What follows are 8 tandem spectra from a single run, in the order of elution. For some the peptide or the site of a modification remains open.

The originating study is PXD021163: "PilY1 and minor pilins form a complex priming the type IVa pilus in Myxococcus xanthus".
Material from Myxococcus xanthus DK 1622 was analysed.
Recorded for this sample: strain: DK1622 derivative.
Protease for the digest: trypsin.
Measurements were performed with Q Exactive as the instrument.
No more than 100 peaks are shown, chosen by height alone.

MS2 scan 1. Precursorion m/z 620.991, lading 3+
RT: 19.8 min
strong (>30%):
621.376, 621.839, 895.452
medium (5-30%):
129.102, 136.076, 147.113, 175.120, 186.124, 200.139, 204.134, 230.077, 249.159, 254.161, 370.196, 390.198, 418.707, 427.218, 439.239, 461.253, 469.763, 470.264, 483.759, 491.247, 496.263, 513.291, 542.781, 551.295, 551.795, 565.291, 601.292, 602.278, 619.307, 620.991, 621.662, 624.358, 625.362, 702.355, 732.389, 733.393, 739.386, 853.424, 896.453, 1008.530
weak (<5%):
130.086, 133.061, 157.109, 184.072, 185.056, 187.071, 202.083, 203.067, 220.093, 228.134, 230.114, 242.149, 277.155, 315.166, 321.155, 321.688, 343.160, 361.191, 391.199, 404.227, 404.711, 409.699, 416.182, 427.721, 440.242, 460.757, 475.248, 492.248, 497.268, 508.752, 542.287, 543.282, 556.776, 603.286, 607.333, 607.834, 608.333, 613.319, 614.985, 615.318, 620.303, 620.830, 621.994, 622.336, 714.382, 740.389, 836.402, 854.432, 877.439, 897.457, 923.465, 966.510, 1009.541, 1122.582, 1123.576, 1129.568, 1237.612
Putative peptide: no peptide assigned
Measured neutral mass: 1859.951 Da

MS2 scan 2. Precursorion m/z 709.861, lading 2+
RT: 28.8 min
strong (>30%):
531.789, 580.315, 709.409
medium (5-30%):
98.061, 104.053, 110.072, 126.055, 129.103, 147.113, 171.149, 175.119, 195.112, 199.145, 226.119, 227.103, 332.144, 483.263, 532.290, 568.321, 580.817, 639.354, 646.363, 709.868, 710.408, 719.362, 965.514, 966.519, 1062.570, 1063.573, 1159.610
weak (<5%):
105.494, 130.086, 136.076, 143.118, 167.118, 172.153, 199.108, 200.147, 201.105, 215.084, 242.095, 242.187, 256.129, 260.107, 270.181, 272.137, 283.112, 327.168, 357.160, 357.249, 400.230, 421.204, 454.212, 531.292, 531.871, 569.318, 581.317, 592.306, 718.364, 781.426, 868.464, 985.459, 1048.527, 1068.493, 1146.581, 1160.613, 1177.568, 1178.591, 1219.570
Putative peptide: GAMPPPSAAAPAPGAR
Confidence: high, 90%
Matched intensity: 52%
Bonds covered: 9 of 15
Measured neutral mass: 1417.707 Da
Order not fixed by the main ion series: G1-M3, P11-A12, P13-A15
Peak assignments:
imm M	104.053
int. PP-CO	167.118
y1	175.119
int. PP	195.112
int. APG	226.119
b3-H2O	242.095
int. PSA	256.129
b3	260.107
int. PSAA	327.168
b4	357.160
y4	400.230
b5	454.212
y11++	483.263
y12++	531.789
y12++ M+1	532.290
y6	568.321
y13++	580.315
y13++ M+1	580.817
y13++ M+2	581.317
y7	639.354
precursor++	709.868
y9	781.426
y10	868.464
y11	965.514
y11 M+1	966.519
y12	1062.570
y12 M+1	1063.573

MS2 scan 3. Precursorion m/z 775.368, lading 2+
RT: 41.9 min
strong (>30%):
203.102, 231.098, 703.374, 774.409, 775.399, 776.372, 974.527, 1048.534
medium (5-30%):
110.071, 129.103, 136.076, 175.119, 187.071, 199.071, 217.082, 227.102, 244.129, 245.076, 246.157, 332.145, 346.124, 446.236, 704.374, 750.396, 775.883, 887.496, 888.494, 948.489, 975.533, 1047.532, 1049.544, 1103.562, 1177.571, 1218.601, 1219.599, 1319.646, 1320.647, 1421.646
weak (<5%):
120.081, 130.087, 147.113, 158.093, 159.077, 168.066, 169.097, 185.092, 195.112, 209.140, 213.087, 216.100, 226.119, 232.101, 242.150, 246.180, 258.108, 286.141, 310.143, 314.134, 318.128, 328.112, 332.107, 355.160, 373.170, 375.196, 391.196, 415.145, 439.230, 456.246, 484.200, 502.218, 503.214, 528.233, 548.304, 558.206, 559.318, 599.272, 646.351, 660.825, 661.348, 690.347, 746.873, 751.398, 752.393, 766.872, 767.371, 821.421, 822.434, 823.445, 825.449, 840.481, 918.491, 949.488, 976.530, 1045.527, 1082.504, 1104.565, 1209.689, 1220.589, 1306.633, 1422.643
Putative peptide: KDEEPEAPYMLAR at M+1
Confidence: high, 85%
Other candidates: something else - very low, 15%
Matched intensity: 18%
Bonds covered: 8 of 12
Measured neutral mass: 1548.721 Da (M+1 peak)
Order not fixed by the main ion series: K1-D2, P8-L11
Peak assignments:
imm Y	136.076
y1-NH3	158.093
y1	175.119
b2-H2O	226.119
b2-NH3	227.102
b2	244.129
y2	246.157
b3-H2O	355.160
b3	373.170
b4-H2O	484.200
b4	502.218
b5	599.272
y6	750.396
y6 M+1	751.398
y7	821.421
y9	1047.532
y9 M+1	1048.534
y9 M+2	1049.544

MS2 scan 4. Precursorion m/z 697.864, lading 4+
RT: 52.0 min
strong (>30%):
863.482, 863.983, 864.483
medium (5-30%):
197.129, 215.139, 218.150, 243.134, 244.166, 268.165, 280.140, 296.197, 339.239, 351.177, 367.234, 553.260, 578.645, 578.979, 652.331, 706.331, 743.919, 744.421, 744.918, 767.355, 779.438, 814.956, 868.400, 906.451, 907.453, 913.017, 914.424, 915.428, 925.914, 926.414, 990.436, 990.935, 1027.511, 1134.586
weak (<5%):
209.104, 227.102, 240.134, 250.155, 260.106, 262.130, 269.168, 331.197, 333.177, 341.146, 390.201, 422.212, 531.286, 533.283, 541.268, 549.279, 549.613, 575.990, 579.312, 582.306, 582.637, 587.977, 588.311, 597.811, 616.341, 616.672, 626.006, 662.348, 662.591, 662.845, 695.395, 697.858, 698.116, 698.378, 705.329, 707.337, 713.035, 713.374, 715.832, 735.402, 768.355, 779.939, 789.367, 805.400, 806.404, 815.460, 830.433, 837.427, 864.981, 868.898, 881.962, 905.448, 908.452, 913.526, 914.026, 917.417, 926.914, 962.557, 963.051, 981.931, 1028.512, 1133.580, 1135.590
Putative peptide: unassigned
Measured neutral mass: 2787.427 Da

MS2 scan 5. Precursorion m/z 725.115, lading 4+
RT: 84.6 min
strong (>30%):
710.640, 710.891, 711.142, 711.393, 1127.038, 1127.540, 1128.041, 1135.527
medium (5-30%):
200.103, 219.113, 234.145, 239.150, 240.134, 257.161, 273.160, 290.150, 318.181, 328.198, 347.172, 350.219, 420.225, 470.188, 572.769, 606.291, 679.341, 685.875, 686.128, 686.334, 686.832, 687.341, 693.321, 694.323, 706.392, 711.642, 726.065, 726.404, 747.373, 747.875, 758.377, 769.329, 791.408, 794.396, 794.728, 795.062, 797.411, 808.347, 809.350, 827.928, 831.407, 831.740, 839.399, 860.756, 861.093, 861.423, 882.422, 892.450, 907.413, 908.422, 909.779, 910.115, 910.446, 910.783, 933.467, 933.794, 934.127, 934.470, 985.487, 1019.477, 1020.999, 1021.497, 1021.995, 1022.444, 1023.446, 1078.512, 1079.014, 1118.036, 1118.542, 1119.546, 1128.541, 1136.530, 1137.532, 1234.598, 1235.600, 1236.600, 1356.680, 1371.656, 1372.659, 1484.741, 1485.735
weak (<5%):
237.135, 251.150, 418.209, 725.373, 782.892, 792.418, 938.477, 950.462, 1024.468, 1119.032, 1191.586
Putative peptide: unassigned
Measured neutral mass: 2896.431 Da

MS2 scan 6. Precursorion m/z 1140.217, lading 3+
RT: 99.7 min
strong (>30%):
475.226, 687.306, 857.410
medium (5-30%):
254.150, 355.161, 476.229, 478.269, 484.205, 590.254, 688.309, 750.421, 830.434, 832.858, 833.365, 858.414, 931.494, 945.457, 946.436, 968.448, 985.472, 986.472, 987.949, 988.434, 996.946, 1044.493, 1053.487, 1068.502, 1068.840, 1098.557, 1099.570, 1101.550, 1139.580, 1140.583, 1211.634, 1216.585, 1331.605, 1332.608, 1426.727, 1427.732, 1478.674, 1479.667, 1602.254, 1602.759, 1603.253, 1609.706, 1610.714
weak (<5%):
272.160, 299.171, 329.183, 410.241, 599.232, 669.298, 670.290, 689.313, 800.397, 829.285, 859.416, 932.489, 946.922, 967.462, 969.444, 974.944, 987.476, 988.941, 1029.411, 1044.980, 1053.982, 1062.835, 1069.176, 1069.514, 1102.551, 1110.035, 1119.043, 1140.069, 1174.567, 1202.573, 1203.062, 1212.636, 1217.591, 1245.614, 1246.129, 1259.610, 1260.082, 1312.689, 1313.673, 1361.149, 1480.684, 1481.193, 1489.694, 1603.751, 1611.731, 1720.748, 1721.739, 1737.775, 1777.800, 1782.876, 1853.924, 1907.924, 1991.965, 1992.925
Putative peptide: none found
Measured neutral mass: 3417.629 Da
A peptide near this m/z would explain some peaks: LSAVGLQMFDDGVDLQADLDR [z=2] - b3 272.160, y7 830.434, y10 1101.550, y11 1216.585, y12 1331.605, y13 1478.674, y14 1609.706, y15 1737.775

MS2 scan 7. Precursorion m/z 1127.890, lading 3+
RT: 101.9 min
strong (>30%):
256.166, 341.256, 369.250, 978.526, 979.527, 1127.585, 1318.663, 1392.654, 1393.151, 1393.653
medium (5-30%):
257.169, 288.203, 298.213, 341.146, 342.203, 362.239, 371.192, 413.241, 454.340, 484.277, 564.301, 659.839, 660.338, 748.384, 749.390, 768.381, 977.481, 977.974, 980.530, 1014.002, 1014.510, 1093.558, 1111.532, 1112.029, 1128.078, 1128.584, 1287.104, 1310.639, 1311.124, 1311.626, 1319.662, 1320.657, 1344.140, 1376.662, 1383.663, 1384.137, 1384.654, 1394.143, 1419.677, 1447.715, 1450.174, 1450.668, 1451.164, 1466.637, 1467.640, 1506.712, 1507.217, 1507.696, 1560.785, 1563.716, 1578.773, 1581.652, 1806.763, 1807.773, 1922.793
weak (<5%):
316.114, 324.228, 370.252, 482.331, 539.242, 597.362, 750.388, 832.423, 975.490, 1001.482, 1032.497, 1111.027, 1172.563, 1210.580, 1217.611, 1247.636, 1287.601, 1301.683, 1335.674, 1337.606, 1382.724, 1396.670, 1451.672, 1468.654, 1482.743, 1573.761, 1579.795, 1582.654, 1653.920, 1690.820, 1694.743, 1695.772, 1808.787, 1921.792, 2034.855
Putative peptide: no peptide assigned
Measured neutral mass: 3380.648 Da

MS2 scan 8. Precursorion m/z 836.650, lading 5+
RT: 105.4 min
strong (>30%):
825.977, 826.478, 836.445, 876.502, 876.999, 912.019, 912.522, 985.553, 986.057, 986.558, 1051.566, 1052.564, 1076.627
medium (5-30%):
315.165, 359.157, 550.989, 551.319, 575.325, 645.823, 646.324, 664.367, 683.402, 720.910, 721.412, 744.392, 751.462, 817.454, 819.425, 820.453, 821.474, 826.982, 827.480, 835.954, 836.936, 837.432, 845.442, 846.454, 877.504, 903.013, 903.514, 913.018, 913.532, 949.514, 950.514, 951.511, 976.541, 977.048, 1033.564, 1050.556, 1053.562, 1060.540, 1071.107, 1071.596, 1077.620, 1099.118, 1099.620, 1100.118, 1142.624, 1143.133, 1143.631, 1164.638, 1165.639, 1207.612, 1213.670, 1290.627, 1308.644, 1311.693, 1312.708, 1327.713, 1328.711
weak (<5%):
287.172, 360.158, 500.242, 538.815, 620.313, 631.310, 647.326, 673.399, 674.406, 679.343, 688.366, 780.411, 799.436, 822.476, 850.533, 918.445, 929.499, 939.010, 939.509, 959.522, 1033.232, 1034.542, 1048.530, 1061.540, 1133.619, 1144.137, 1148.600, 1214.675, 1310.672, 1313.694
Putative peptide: none found
Measured neutral mass: 4178.214 Da